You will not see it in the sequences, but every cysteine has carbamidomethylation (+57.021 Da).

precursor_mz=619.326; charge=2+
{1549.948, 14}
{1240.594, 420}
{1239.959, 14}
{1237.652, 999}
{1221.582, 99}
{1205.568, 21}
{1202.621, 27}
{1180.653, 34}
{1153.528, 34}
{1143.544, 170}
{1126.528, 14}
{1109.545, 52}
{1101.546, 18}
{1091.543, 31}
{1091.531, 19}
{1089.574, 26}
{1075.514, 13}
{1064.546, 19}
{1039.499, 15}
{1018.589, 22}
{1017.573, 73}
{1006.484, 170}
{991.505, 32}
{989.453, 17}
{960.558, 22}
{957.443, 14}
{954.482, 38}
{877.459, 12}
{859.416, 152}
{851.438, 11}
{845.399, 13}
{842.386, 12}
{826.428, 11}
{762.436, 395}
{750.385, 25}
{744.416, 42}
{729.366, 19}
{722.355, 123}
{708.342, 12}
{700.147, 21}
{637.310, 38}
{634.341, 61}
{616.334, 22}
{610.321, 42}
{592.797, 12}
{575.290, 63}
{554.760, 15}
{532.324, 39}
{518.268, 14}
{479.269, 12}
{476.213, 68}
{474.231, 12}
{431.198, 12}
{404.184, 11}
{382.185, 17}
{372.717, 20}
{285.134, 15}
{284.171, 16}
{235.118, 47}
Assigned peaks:
762.436,y6+
476.213,b4+
610.321,precursor-H2O++
954.482,b8+
991.505,y8+
1091.543,b9+
729.366,b6+
284.171,y2+
877.459,y7+
Proposed peptide: FVNDPRPQHK
How sure: 0.99
PTMs: none
Formula: C55H84N18O15
Theoretical neutral mass: 1236.6364 Da
Source protein: Bleomycin hydrolase (Blmh, Q8R016)
Protein positions: 270-279
Observed mass: 1236.637 Da
Residues the ladder does not order: F1-V2, P5-R6, P7-Q8

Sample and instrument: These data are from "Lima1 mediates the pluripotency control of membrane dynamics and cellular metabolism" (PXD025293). The sample was taken from Mus musculus. Recorded for this sample: treatment: proximity-dependent biotinylation of Lima1 interactors; extract: anti-biotin antibody enrichment of biotinylated peptides. Enzymatic digestion was performed using trypsin. Which instrument? timsTOF Pro. Note that fragments of known charge are reported as if singly charged.